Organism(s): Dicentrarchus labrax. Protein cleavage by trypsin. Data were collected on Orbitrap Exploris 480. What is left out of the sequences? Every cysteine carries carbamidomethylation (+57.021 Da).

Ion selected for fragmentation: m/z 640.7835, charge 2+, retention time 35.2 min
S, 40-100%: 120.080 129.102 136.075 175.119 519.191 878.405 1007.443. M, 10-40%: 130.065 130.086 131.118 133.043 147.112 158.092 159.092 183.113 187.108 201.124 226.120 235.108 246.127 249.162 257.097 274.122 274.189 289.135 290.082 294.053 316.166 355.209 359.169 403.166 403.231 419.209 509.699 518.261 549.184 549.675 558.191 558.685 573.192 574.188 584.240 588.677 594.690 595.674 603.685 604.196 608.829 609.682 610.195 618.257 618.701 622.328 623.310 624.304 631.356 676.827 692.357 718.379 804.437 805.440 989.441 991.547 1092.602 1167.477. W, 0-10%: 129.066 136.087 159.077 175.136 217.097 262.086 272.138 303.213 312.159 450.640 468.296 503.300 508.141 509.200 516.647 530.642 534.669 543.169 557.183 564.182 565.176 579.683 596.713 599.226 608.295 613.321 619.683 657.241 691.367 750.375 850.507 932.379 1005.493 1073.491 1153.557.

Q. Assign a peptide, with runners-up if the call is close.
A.
* LCECSIDEVR (99%)

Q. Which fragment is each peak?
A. y1 at 175.119, y8 at 1007.443, y7 at 878.405, y6 at 718.379, b2 at 274.122, imm C(cam) at 133.043, y4 at 518.261, y2 at 274.189, a2 at 246.127, y9++ at 584.240, y3 at 403.231, y1-NH3 at 158.092, y9 at 1167.477, y8-H2O at 989.441, b3 at 403.166, y5-H2O at 613.321